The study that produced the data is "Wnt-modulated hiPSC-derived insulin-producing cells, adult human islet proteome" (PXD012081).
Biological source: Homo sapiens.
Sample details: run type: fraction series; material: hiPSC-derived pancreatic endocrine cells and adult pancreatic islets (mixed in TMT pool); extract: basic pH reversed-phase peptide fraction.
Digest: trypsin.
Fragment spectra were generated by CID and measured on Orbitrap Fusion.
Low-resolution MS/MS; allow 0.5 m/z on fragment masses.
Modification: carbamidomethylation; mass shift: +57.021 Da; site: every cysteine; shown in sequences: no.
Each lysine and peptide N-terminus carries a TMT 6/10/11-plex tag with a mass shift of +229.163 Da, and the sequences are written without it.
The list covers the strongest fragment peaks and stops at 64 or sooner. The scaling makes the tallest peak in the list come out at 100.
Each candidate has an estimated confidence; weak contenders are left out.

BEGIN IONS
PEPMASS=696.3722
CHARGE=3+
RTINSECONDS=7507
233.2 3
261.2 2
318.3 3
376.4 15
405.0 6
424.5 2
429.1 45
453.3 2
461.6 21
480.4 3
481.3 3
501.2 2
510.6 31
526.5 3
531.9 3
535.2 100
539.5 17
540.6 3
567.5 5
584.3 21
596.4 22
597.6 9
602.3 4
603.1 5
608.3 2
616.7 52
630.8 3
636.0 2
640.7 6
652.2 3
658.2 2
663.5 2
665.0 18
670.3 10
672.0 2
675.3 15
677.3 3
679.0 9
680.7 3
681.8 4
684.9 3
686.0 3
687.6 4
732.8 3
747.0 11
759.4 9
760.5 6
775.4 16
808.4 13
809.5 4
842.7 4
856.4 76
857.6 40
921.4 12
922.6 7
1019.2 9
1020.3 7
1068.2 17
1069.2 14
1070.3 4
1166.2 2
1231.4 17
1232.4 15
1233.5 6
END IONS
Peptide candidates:
1. SYSQLLM[+15.9949]YPYGYK (almost certain)
Modified residues: oxidation on M7
Mass error: +4.6 ppm
Intensity explained: 69%
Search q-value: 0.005
Measured neutral mass: 2086.095 Da
Order not fixed by the main ion series: S1-Y2, S3-L5
Ion assignments:
ion	m/z
y1	376.4
y5++	429.1
b6++	461.6
b2	480.4
y6++	510.6
b7++	535.2
y2	539.5
y2 isotope	540.6
y3	596.4
y3 isotope	597.6
b8++	616.7
b9++	665.0
b4-H2O	677.3
y4	759.4
y4 isotope	760.5
b5	808.4
b5 isotope	809.5
y5	856.4
y5 isotope	857.6
b6	921.4
b8	1231.4
b8 isotope	1232.4